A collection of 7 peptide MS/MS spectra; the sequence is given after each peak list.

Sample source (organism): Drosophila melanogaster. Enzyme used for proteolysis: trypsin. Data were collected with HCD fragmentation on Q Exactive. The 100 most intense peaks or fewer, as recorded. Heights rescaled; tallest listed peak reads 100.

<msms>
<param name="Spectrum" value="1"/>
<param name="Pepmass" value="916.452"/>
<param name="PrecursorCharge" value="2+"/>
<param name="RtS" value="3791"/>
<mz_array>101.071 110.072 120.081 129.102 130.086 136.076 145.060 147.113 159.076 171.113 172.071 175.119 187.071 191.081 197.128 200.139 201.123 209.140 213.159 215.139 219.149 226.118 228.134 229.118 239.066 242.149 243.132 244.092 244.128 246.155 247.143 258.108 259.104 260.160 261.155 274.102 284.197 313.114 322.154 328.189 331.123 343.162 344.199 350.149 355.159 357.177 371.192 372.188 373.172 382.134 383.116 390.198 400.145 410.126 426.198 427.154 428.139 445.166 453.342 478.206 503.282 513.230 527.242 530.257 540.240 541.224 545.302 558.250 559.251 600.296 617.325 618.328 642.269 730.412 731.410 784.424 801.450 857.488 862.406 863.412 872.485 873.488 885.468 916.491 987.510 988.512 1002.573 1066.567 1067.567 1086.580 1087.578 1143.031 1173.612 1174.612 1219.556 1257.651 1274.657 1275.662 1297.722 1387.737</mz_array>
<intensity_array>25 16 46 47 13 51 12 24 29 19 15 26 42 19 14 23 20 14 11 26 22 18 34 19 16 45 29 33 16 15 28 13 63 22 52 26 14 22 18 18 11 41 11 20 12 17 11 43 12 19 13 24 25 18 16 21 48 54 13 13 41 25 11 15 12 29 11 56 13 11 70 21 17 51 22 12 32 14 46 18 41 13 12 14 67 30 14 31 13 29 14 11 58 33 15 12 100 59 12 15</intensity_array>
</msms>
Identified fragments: 147.113 y1 +K, 261.155 y2 +N, 390.198 y3 +E, 503.282 y4 +L, 617.325 y5 +N, 730.412 y6 +L, 801.450 y7 +A, 872.485 y8 +A, 987.510 y9 +D, 1086.580 y10 +V, 1173.612 y11 +S, 1274.657 y12 +T, 1387.737 y13 +I, 187.071 b2 +DA, 274.102 b3 +S, 331.123 b4 +G, 445.166 b5 +N, 558.250 b6 +I, 129.102 y1-18, 130.086 y1-17, 244.128 y2-17, 372.188 y3-18, 373.172 y3-17, 600.296 y5-17, 784.424 y7-17, 313.114 b4-18, 427.154 b5-18, 428.139 b5-17, 540.240 b6-18, 541.224 b6-17, 642.269 b7-17, 159.076 a2, 530.257 a6, 145.060 internal SG, 172.071 internal GN, 197.128 internal IT-18, 200.139 internal NI-28, 215.139 internal IT, 228.134 internal NI, 243.132 internal LE, 244.092 internal EN, 258.108 internal DAA, 259.104 internal SGN, 357.177 internal NLE, 371.192 internal DAAL, 559.251 b6 M+1, 618.328 y5 M+1, 731.410 y6 M+1, 873.488 y8 M+1, 988.512 y9 M+1, 1087.578 y10 M+1, 1174.612 y11 M+1, 1275.662 y12 M+1
Plausible peptides:
1) DASGNITSVDAALNLENK [99%]
Elemental formula: C75H126N22O31; Theoretical neutral mass: 1830.8959 Da; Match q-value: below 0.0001; From protein: Bifunctional glutamate/proline--tRNA ligase (GluProRS, P28668); Location: 588-605; Organism: Drosophila melanogaster

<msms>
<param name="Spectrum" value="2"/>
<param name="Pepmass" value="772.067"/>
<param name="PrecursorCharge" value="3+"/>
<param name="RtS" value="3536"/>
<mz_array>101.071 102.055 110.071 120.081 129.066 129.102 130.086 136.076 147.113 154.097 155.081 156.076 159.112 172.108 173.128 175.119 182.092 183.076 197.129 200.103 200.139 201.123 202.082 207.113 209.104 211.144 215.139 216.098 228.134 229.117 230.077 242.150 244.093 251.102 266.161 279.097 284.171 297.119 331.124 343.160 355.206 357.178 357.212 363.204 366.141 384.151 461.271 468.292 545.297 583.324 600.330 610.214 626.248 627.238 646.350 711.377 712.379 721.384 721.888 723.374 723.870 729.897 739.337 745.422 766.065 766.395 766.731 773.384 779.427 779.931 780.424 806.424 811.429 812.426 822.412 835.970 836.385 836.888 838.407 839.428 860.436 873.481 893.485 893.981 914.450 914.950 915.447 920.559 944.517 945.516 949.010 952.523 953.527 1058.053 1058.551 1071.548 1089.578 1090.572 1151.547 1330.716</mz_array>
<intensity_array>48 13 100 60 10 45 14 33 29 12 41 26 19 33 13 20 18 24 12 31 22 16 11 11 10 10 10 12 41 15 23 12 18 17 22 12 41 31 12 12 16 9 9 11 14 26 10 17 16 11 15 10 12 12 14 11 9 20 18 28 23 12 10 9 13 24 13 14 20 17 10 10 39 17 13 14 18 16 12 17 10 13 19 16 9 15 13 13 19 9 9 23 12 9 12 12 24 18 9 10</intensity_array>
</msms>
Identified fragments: 147.113 y1 +K, 284.171 y2 +H, 355.206 y3 +A, 468.292 y4 +L, 583.324 y5 +D, 711.377 y6 +Q, 839.428 y7 +Q, 952.523 y8 +L, 1089.578 y9 +H, 545.297 y9^2+, 1330.716 y11 +LQ, 729.897 y12^2+ +Q, 779.427 y13^2+ +V, 835.970 y14^2+ +L, 893.485 y15^2+ +D, 1058.053 y18^2+ +NSQ, 200.103 b2 +QA, 129.102 y1-18, 130.086 y1-17, 266.161 y2-18, 822.412 y7-17, 721.384 y12-17^2+, 949.010 y16-17^2+, 182.092 b2-18, 183.076 b2-17, 297.119 b3-17, 384.151 b4-17, 626.248 b6-18, 627.238 b6-17, 739.337 b7-18, 838.407 b8-18, 914.950 b16-18^2+, 101.071 a1, 172.108 a2, 766.065 parent-18^3+, 766.395 parent-17^3+, 200.139 internal VQ-28, 201.123 internal DL-28, 202.082 internal NS, 209.104 internal AH, 216.098 internal SQ, 228.134 internal VQ, 229.117 internal DL, 242.150 internal QL, 244.093 internal QD, 331.124 internal SQD, 357.178 internal QDL, 110.071 imm(H), 712.379 y6 M+1, 721.888 y12-17^2+ M+1, 766.731 parent-17^3+ M+1, 779.931 y13^2+ M+1, 893.981 y15^2+ M+1, 915.447 b16-18^2+ M+1, 953.527 y8 M+1, 1058.551 y18^2+ M+1, 1090.572 y9 M+1
Plausible peptides:
1) QANSQDLVQLQHLQQDLAHK [99%]
Elemental formula: C98H160N32O33; Theoretical neutral mass: 2313.1826 Da; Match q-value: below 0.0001; From protein: Aluminum tubes, isoform G (alt, Q960Y8); Location: 435-454; Organism: Drosophila melanogaster

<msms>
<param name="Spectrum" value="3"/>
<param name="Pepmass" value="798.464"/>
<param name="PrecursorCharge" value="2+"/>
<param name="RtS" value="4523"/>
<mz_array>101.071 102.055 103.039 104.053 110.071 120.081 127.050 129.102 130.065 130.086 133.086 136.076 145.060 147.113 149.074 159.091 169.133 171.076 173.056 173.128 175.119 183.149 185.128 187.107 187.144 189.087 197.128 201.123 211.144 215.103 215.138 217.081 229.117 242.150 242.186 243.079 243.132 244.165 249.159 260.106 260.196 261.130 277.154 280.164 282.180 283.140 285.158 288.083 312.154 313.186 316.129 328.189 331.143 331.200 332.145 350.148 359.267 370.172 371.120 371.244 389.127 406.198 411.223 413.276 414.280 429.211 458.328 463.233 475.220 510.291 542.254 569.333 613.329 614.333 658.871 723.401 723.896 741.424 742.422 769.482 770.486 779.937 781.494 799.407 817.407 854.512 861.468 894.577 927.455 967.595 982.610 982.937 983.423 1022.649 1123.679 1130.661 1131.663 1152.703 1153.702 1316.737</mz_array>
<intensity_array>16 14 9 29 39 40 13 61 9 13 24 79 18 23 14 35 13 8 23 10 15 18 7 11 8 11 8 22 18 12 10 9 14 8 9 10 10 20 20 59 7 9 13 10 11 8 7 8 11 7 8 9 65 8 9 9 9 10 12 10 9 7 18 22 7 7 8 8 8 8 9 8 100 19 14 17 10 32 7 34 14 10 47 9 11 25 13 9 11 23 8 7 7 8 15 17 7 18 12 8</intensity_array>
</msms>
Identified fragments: 147.113 y1 +K, 260.196 y2 +L, 359.267 y3 +V, 458.328 y4 +V, 769.482 y7 +PDV, 982.610 y9 +NV, 1152.703 y11 +GL, 260.106 b2 +MQ, 331.143 b3 +A, 129.102 y1-18, 130.086 y1-17, 242.186 y2-18, 243.079 b2-17, 101.071 imm(Q), 104.053 imm(M), 332.145 b3 M+1, 770.486 y7 M+1, 1153.702 y11 M+1
Plausible peptides:
1) MQAIGLNVPDVVVLK [99%]
Elemental formula: C72H126N18O20S; Theoretical neutral mass: 1594.9116 Da; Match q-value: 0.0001; From protein: Serine/threonine-protein kinase RIO3 (Dmel\CG3008, Q9VR42); Location: 374-388; Organism: Drosophila melanogaster

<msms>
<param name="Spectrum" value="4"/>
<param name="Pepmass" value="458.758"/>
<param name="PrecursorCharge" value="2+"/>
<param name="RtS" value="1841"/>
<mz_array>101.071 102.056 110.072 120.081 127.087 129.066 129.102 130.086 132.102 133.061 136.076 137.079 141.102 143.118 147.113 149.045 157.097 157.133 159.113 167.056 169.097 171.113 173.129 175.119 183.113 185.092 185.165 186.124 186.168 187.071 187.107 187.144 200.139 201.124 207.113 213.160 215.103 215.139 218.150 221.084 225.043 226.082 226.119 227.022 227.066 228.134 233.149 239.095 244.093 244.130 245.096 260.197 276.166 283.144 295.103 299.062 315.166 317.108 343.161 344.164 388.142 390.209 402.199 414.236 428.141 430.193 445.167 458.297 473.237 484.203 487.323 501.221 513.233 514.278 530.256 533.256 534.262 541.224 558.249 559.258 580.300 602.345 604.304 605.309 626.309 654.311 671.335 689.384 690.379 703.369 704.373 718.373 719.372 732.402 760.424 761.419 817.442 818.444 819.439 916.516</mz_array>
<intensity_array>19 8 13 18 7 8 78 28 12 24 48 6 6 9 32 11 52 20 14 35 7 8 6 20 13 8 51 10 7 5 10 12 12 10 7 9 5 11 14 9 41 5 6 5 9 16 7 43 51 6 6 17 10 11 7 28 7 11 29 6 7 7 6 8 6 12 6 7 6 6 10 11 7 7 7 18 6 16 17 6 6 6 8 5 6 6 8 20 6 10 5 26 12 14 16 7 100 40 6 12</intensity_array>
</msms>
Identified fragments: 147.113 y1 +K, 260.197 y2 +I, 487.323 y4 +NI, 602.345 y5 +D, 689.384 y6 +S, 760.424 y7 +A, 817.442 y8 +G, 157.097 b2 +VG, 228.134 b3 +A, 315.166 b4 +S, 430.193 b5 +D, 130.086 y1-17, 129.102 a2, 200.139 a3, 402.199 a5, 916.516 parent, 317.108 internal SDN, 343.161 internal DNI, 344.164 internal DNI M+1, 818.444 y8 M+1
Plausible peptides:
1) VGASDNIIK [99%]
Elemental formula: C39H69N11O14; Theoretical neutral mass: 915.5025 Da; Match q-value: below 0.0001

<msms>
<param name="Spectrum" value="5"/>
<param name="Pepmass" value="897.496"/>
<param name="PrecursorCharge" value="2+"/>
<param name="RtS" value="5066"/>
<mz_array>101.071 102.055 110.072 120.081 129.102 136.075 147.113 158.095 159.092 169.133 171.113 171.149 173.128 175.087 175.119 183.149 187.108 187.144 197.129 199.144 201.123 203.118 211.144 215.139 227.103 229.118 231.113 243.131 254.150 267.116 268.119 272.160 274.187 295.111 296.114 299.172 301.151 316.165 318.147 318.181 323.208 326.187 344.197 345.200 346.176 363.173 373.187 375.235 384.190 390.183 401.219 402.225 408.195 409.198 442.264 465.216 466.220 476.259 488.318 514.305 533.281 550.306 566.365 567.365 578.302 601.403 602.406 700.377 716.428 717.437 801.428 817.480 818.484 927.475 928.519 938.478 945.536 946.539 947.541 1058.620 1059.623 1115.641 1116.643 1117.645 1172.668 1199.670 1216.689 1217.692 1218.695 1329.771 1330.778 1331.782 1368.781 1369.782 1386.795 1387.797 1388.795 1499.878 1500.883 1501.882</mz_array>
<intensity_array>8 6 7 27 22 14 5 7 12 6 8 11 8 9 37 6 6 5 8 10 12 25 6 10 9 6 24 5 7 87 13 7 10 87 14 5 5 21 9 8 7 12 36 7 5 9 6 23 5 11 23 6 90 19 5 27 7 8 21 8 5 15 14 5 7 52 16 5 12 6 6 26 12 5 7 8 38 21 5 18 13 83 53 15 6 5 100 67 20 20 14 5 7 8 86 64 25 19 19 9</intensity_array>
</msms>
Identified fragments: 175.119 y1 +R, 274.187 y2 +V, 375.235 y3 +T, 488.318 y4 +L, 601.403 y5 +I, 716.428 y6 +D, 817.480 y7 +T, 945.536 y8 +Q, 1058.620 y9 +L, 1115.641 y10 +G, 1216.689 y11 +T, 1329.771 y12 +L, 1386.795 y13 +G, 1499.878 y14 +L, 295.111 b2 +M[Oxidation]F, 408.195 b3 +L, 465.216 b4 +G, 578.302 b5 +L, 1199.670 y11-17, 1368.781 y13-18, 231.113 b2-64, 344.197 b3-64, 390.183 b3-18, 401.219 b4-64, 514.305 b5-64, 267.116 a2, 550.306 a5, 171.113 internal LG, 173.128 internal TV-28, 187.144 internal LT-28, 197.129 internal LT-18, 201.123 internal TV, 215.139 internal LT, 229.118 internal DI, 254.150 internal GLT-18, 272.160 internal GLT, 299.172 internal GLQ, 318.181 internal FLG, 101.071 imm(Q), 120.081 imm(F), 268.119 a2 M+1, 296.114 b2 M+1, 345.200 b3-64 M+1, 402.225 b4-64 M+1, 409.198 b3 M+1, 466.220 b4 M+1, 602.406 y5 M+1, 717.437 y6 M+1, 818.484 y7 M+1, 946.539 y8 M+1, 947.541 y8 M+2, 1059.623 y9 M+1, 1116.643 y10 M+1, 1117.645 y10 M+2, 1217.692 y11 M+1, 1218.695 y11 M+2, 1330.778 y12 M+1, 1331.782 y12 M+2, 1369.782 y13-18 M+1, 1387.797 y13 M+1, 1388.795 y13 M+2, 1500.883 y14 M+1, 1501.882 y14 M+2
Plausible peptides:
1) M[Oxidation]FLGLTGLQTDILTVR [99%]
Elemental formula: C80H136N20O24S; Theoretical neutral mass: 1792.9757 Da; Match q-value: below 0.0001; From protein: Proteasome subunit beta type-3 (Prosbeta3, Q9XYN7); Location: 49-64; Organism: Drosophila melanogaster

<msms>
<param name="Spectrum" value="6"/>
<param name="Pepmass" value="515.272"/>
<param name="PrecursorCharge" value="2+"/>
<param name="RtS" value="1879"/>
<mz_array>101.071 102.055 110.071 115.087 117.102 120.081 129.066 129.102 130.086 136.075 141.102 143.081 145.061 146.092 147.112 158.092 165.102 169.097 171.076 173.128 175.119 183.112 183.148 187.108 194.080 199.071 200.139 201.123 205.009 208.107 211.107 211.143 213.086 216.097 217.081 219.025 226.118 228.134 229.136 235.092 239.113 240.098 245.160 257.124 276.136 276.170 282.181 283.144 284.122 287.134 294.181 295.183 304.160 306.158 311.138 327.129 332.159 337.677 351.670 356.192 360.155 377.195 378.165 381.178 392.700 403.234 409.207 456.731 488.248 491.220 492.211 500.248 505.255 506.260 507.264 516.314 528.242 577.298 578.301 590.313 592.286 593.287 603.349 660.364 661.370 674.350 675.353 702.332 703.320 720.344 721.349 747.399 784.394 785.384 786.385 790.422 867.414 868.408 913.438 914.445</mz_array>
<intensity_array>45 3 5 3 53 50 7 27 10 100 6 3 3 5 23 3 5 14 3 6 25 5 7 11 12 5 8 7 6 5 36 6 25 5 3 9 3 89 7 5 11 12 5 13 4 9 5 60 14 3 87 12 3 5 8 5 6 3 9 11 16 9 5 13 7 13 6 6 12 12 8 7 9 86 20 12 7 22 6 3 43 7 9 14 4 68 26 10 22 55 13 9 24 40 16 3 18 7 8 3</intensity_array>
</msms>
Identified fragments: 147.112 y1 +K, 294.181 y2 +F, 409.207 y3 +D, 506.260 y4 +P, 577.298 y5 +A, 674.350 y6 +P, 337.677 y6^2+, 228.134 b2 +VQ, 356.192 b3 +Q, 129.102 y1-18, 130.086 y1-17, 276.170 y2-18, 488.248 y4-18, 784.394 y7-18, 785.384 y7-17, 392.700 y7-18^2+, 913.438 y8-17, 456.731 y8-18^2+, 211.107 b2-17, 200.139 a2, 284.122 internal APD, 360.155 internal PDF, 381.178 internal PAPD, 528.242 internal PAPDF, 101.071 imm(Q), 120.081 imm(F), 229.136 b2 M+1, 295.183 y2 M+1, 507.264 y4 M+1, 578.301 y5 M+1, 675.353 y6 M+1, 786.385 y7-17 M+1, 914.445 y8-17 M+1
Plausible peptides:
1) VQQPAPDFK [99%]
Elemental formula: C47H72N12O14; Theoretical neutral mass: 1028.5291 Da; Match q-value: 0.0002; From protein: Thioredoxin-dependent peroxide reductase, mitochondrial (Prx3, Q9VEJ0); Location: 42-50; Organism: Drosophila melanogaster

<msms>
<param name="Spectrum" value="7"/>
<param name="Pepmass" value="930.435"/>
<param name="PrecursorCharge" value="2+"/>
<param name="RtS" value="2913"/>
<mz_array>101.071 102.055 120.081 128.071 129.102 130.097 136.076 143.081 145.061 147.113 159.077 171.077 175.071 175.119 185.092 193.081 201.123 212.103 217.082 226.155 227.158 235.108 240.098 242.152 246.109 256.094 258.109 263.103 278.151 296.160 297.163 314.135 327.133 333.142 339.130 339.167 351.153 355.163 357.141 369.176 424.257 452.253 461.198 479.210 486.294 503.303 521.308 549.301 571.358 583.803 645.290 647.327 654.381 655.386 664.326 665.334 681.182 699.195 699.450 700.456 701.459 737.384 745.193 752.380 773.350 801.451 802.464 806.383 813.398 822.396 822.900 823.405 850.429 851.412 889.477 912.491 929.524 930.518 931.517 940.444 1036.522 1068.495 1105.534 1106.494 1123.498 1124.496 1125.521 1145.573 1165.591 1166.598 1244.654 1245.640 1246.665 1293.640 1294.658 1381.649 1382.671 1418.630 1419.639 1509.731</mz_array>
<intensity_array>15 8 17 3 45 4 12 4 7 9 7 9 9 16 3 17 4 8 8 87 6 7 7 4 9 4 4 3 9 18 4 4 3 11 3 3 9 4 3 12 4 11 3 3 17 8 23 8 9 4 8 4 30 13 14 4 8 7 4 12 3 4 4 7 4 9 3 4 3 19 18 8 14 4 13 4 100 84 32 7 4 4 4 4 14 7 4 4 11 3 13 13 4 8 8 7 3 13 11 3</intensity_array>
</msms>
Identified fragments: 193.081 y2 +SS, 351.153 y4 +TG, 479.210 y5 +Q, 1123.498 y11, 1418.630 y14 +PPT, 822.396 y16^2+ +PK, 217.082 b2 +TD, 314.135 b3 +P, 737.384 b7, 1105.534 b11, 1381.649 b13 +FE, 1509.731 b14 +Q, 175.071 y2-18, 333.142 y4-18, 461.198 y5-18, 813.398 y16-18^2+, 101.071 imm(Q), 102.055 imm(E), 120.081 imm(F), 822.900 y16^2+ M+1, 823.405 y16^2+ M+2, 1124.496 y11 M+1, 1419.639 y14 M+1
Plausible peptides:
1) TDPKPPTPGVDFEQTGSS [90%]
Elemental formula: C80H122N20O31; Theoretical neutral mass: 1858.8585 Da; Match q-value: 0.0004